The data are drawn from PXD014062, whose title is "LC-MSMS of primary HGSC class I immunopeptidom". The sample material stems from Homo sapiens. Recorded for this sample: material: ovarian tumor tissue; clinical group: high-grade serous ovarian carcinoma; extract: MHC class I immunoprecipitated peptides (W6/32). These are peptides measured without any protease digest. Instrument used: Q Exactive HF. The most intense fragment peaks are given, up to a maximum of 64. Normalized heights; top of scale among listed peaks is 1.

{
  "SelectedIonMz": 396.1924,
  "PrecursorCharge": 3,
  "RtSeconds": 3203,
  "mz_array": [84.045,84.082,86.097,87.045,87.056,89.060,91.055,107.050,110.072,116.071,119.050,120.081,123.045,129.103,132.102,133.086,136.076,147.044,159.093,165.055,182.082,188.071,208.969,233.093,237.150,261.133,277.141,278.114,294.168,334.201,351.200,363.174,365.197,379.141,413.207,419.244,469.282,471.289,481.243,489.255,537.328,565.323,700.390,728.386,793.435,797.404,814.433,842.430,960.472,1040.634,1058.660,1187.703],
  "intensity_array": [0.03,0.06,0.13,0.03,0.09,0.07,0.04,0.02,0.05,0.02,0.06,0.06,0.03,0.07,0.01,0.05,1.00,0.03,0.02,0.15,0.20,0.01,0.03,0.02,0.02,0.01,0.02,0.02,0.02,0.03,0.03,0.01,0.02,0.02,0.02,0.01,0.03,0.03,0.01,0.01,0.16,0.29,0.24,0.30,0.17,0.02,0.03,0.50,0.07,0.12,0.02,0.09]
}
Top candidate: HRTGLYNYY
Probability: 99%
PTMs: none
Molecular formula: C55H75N15O15
Calculated mass: 1185.5567 Da
Error: -1.1 ppm
Explained intensity: 67%
Bond coverage: 5 of 8
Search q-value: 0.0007
Source protein: Serpin H1 (SERPINH1, P50454)
Organism: Homo sapiens
Observed mass: 1185.555 Da
Residues whose order the peaks leave open: H1-R2, T3-L5
Fragment annotation:
182.082 y(1)
294.168 b(2)
565.323 b(5)
728.386 b(6)
842.430 b(7)
277.141 b(2)-NH3
413.207 b(7)-NH3 2+
537.328 a(5)
700.390 a(6)
814.433 a(7)
278.114 internal-YN
86.097 immonium L/I
87.056 immonium N
110.072 immonium H
136.076 immonium Y